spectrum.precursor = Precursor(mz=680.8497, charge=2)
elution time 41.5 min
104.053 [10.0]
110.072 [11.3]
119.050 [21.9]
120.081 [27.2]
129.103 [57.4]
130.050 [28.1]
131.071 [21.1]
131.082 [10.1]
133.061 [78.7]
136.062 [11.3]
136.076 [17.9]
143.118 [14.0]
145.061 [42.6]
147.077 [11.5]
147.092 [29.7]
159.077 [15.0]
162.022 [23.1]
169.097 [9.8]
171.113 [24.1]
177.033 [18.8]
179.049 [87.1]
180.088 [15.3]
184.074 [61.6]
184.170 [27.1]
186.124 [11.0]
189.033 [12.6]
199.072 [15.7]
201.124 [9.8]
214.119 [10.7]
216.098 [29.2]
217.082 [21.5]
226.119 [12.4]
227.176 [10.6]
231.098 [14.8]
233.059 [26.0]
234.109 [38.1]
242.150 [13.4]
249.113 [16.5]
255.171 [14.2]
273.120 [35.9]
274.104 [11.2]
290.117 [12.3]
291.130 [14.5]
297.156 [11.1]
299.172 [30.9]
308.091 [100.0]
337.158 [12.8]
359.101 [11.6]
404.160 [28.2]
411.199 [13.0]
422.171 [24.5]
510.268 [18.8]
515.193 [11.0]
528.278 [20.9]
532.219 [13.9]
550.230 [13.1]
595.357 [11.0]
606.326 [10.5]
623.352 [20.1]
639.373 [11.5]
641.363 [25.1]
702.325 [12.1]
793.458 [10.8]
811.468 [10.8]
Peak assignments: 133.061 = y1, 234.109 = y2, 291.130 = y3, 422.171 = y4, 550.230 = y5, 528.278 = b5, 641.363 = b6, 811.468 = b8, 216.098 = y2-18, 217.082 = y2-17, 273.120 = y3-18, 274.104 = y3-17, 404.160 = y4-18, 532.219 = y5-18, 702.325 = y7-18, 297.156 = b3-18, 411.199 = b4-18, 510.268 = b5-18, 623.352 = b6-18, 793.458 = b8-18, 159.077 = a2, 290.117 = int MGT, 299.172 = int GLQ, 104.053 = imm(M)
Putative peptide: EGKNVIGLQMGTN - confident
Elemental formula: C56H97N17O20S; Calculated mass: 1359.6816 Da; Bond coverage: 7 of 12; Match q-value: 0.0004; Precursor neutral mass: 1359.685 Da; Stretches of unproven order: E1-V5, G7-L8

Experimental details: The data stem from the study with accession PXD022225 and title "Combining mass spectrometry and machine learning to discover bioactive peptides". Material from Mus musculus was analysed. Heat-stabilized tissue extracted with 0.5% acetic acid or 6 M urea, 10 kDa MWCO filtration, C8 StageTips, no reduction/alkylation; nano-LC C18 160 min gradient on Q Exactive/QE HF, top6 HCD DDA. The spectra come from peptides that were not subjected to protease digestion. Fragmentation = HCD.